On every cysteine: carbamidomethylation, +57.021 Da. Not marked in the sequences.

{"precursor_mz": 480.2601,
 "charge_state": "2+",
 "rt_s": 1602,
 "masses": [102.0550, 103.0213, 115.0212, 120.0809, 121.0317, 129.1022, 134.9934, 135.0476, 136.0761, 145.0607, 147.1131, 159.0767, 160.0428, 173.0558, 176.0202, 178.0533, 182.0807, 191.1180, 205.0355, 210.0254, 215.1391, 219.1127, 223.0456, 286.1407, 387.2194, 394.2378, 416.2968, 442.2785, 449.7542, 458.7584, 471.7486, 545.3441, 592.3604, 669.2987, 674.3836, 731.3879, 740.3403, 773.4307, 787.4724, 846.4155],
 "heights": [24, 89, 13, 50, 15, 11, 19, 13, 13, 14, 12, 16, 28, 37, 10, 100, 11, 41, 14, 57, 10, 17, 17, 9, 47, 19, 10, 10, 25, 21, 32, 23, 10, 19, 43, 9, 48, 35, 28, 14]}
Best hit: [Carbamyl]-ELEEIRK
Reliability: good
Runners-up: none in contention
PTMs: carbamylation on the N-terminus
Monoisotopic mass: 958.5084 Da
Share of listed intensity explained: 25%
Cleavages seen: 5 of 6
Measured neutral mass: 958.506 Da
Assigned peaks: {"674.3836": "y5", "173.0558": "b1", "471.7486": "precursor-NH3²⁺", "787.4724": "y6", "102.0550": "Imm-E", "545.3441": "y4", "394.2378": "y6²⁺", "145.0607": "a1", "147.1131": "y1", "129.1022": "y1-H2O", "416.2968": "y3", "286.1407": "b2"}

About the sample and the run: Taxon: Homo sapiens. The protease used was trypsin. The mass spectrometer used for acquisition was Orbitrap Exploris 480.